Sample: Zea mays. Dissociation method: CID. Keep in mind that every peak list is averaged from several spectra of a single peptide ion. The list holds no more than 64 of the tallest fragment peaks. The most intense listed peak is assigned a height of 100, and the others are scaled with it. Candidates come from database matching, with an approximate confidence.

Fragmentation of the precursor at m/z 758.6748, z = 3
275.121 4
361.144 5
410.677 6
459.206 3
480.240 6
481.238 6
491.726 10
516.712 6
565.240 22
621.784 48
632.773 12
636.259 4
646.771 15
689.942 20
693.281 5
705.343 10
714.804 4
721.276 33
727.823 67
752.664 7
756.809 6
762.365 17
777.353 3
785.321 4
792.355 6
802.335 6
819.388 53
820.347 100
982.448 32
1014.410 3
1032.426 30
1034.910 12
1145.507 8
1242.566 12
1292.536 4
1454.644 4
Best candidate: HHTESEVPDPYYGGPQGFEK (very high, 99%)
Mods: none | Formula: C102H140N26O34 | Matched intensity: 91%
Peaks accounted for: {"275.121": "b2", "361.144": "b6++", "410.677": "b7++", "459.206": "b8++", "480.240": "y4", "491.726": "y9++", "516.712": "b9++", "565.240": "b10++", "621.784": "y11++", "636.259": "internal PDPYY", "646.771": "b11++", "693.281": "a6", "705.343": "y6", "721.276": "b6", "727.823": "y13++", "752.664": "prec-H2O+++", "756.809": "b13++", "762.365": "y7", "777.353": "y14++", "785.321": "b14++", "792.355": "a7", "802.335": "b7-H2O", "819.388": "y8", "820.347": "b7", "982.448": "y9", "1014.410": "b9-H2O", "1032.426": "b9", "1145.507": "y10", "1242.566": "y11", "1292.536": "b11", "1454.644": "y13"}